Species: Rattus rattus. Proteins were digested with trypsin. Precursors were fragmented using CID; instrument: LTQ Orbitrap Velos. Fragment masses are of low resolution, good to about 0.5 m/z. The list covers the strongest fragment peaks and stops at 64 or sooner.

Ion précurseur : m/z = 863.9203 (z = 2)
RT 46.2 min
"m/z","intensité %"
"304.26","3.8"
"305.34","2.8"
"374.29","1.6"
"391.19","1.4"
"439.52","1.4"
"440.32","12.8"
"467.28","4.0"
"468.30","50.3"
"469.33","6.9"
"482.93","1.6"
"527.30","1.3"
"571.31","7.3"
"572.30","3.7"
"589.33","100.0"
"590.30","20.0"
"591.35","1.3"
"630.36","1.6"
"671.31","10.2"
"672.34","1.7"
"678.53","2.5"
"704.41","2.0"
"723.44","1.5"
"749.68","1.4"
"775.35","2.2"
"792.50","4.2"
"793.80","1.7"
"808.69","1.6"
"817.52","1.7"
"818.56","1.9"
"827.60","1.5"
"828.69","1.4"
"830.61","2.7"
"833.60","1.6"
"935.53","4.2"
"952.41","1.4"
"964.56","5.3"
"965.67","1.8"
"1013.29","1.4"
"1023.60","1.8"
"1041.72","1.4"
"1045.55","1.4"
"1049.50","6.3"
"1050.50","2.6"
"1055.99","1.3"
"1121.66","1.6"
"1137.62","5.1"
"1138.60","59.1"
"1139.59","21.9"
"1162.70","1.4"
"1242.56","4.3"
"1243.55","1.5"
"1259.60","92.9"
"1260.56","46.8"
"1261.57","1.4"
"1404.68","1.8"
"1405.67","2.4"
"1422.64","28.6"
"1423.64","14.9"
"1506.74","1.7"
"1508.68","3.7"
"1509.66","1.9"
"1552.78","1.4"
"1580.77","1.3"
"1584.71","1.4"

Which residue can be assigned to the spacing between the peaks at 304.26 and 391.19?
The gap amounts to 86.93; the matching residue is serine (S) at residue mass 87.03.

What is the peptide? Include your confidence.
[+304.2054]-YPLNC[+57.0215]ADPTSER
Match confidence: 99%

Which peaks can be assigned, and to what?
304.26 = y(2), 391.19 = y(3), 440.32 = a(1), 468.30 = b(1), 469.33 = b(1) iso1, 571.31 = y(5)-H2O, 589.33 = y(5), 590.30 = y(5) iso1, 678.53 = b(3), 792.50 = b(4), 1023.60 = b(6), 1049.50 = y(9), 1050.50 = y(9) iso1, 1138.60 = b(7), 1139.59 = b(7) iso1, 1242.56 = y(11)-NH3, 1243.55 = y(11)-NH3 iso1, 1259.60 = y(11), 1260.56 = y(11) iso1, 1405.67 = b(10)-H2O, 1552.78 = b(11)

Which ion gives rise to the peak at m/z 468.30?
The identity of the m/z 468.30 peak is b(1): the first residue (Y), charge 1+.

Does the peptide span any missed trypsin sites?
None were missed.